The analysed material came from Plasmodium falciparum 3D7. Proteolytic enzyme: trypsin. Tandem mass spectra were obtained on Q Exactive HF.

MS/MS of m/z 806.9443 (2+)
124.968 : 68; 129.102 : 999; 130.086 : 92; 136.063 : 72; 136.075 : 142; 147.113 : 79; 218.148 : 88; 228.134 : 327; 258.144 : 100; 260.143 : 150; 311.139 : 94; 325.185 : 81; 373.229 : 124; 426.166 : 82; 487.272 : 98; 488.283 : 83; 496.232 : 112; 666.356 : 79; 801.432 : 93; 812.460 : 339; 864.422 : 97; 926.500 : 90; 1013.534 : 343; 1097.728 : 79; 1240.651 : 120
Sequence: MKLNISNPLNNVQK (near certain)
Precursor error: -1.6 ppm; Bond coverage: 8 of 13; Organism: Plasmodium falciparum; Order not fixed by the main ion series: M1-K2, P8-N10, N11-Q13
Annotated peaks: 129.102 = y1-18, 1013.534 = y9, 812.460 = y7, 228.134 = internal LN, 260.143 = b2, 373.229 = b3, 1240.651 = y11, 258.144 = y2-17, 487.272 = b4, 801.432 = b7, 130.086 = y1-17, 926.500 = y8, 488.283 = y4, 325.185 = internal NPL, 147.113 = y1, 666.356 = internal PLNNVQ